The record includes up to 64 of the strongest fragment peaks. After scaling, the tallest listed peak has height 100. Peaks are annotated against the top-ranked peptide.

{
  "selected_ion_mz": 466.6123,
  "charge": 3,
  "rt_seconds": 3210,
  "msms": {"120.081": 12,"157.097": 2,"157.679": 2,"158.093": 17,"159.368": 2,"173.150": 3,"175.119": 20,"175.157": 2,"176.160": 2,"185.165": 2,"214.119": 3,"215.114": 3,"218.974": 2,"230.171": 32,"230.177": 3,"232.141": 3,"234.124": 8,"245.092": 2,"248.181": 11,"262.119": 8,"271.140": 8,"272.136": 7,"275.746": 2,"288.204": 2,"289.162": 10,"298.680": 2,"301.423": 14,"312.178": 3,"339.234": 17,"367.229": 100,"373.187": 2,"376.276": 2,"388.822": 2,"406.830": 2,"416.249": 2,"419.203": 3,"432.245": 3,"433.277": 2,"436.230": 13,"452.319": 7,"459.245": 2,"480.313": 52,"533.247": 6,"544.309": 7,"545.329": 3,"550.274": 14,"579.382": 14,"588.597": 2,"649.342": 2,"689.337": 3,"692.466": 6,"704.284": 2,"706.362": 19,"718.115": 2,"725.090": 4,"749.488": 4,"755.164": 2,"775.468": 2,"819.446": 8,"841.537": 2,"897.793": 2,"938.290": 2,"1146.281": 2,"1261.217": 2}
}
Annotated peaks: 175.119 = y1 +R | 232.141 = y2 +G | 289.162 = y3 +G | 436.230 = y4 +F | 550.274 = y5 +N | 649.342 = y6 +V | 706.362 = y7 +G | 819.446 = y8 +L | 367.229 = b1 +(+229.16)-H | 480.313 = b2 +I | 579.382 = b3 +V | 692.466 = b4 +L | 749.488 = b5 +G | 158.093 = y1-NH3 | 215.114 = y2-NH3 | 272.136 = y3-NH3 | 419.203 = y4-NH3 | 533.247 = y5-NH3 | 689.337 = y7-NH3 | 339.234 = a1 | 452.319 = a2 | 157.097 = internal GV | 214.119 = internal VN | 234.124 = internal NF-CO | 262.119 = internal NF | 271.140 = internal GVN | 120.081 = Imm-F | 230.171 = cleaved tag
Best hit: (+229.16)-HIVLGVNFGGR
P(correct): 0.99
Close rivals: -
Chemical formula: C61[13C]4H105N18[15N]O15
Monoisotopic mass: 1396.8142 Da
Precursor error: +0.6 ppm
Share of listed intensity explained: 80%
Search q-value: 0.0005
Source protein: Tubulinyl-Tyr carboxypeptidase 1 (Vash1, Q8C1W1)
Measured neutral mass: 1396.815 Da

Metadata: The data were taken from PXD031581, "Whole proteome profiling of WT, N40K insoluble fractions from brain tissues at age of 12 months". The biological material was derived from Mus musculus. Hippocampus extracted with RIPA; insoluble pellet in 8 M urea/2% SDS, in-gel digestion, TMT labeling, basic pH RP-HPLC into 80 fractions, 2.5 h C18 nanoLC gradient, Q Exactive HF data-dependent MS/MS. Sample conditions: run type: fraction series; material: hippocampus; time: 12 months of age; extract: RIPA-insoluble fraction (8 M urea, 2% SDS); tmt mix: wild type and N40K transgenic; fraction: 32. The protein sample was treated with trypsin for digestion. Tandem mass spectra were obtained on Q Exactive HF by means of HCD fragmentation.